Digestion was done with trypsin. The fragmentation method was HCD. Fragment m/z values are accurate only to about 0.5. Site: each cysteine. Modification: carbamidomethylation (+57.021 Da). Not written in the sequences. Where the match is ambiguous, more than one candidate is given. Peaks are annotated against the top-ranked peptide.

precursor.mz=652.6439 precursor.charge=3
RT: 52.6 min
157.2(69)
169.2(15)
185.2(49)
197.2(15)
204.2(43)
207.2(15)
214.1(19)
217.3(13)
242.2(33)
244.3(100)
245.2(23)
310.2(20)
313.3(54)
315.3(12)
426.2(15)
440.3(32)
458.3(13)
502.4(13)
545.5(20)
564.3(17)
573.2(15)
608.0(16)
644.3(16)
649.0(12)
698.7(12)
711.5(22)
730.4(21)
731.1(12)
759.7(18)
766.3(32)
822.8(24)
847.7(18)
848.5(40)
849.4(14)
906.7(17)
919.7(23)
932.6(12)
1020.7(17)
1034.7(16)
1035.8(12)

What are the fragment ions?
  204.2 y2 +GK
  711.5 y6
  848.5 y7 +H
  919.7 y8 +A
  1020.7 y9 +T
  649.0 y11²⁺ +EM[Oxidation]
  730.4 y12²⁺ +Y
  766.3 y13²⁺ +A
  822.8 y14²⁺ +L
  185.2 b2 +AL
  313.3 b3 +Q
  426.2 b4 +L
  731.1 b13²⁺
  315.3 y3-H2O
  157.2 a2
  849.4 y7 iso1

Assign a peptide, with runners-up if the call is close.
ALQLAYEM[Oxidation]TAHNTYEGK
Chance of being right: 99%

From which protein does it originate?
Uncharacterized protein (DR_2207, Q9RSB8), residues 12 to 28.

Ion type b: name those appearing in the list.
b2, b3, b4 and b13.

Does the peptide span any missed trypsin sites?
Missed sites: 0.

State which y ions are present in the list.
y2, y6, y7, y8, y9, y11, y12, y13 and y14.